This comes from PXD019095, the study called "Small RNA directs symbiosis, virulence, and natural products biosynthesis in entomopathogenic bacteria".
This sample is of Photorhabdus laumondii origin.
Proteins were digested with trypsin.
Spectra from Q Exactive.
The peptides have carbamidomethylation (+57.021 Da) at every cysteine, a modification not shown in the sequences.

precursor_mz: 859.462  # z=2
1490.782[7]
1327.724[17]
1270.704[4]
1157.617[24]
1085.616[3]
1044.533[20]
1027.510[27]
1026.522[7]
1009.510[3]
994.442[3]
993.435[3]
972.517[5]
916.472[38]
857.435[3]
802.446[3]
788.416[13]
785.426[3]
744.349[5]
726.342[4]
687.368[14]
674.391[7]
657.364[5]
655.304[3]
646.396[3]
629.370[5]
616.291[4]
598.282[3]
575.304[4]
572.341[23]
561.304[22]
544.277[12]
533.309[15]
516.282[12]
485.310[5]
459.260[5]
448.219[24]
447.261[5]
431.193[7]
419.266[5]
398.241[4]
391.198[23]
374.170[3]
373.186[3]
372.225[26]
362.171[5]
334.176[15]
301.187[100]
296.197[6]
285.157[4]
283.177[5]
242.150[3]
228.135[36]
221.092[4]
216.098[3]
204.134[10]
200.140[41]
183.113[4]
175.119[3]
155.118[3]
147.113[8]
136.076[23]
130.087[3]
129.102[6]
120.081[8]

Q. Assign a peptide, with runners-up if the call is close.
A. NLYGLIQGATN(deam)SIAPGK [0.99]

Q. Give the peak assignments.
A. 129.102 = y1-H2O; 130.087 = y1-NH3; 136.076 = imm Y; 147.113 = y1; 200.140 = a2; 204.134 = y2; 221.092 = int. YG; 228.135 = b2; 242.150 = int. IQ; 283.177 = y3-H2O; 301.187 = y3; 334.176 = int. LYG; 372.225 = y4; 373.186 = b3-H2O; 374.170 = b3-NH3; 391.198 = b3; 431.193 = b4-NH3; 447.261 = int. LYGL; 448.219 = b4; 485.310 = y5; 533.309 = a5; 544.277 = b5-NH3; 561.304 = b5; 572.341 = y6; 646.396 = a6; 657.364 = b6-NH3; 674.391 = b6; 687.368 = y7; 785.426 = b7-NH3; 788.416 = y8; 802.446 = b7; 916.472 = y10; 1026.522 = y11-H2O; 1027.510 = y11-NH3; 1044.533 = y11; 1157.617 = y12; 1270.704 = y13; 1327.724 = y14; 1490.782 = y15

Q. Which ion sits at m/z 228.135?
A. m/z 228.135 corresponds to b2, i.e. the first 2 residues (NL), charge 1+.

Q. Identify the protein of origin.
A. Glutathione hydrolase proenzyme (ggt, A0A6L9JMZ4), residues 425 to 441.

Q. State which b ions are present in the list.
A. b2, b3, b4, b5, b6 and b7.

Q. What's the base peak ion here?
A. It is y3 at m/z 301.187: the last 3 residues (PGK), charge 1+.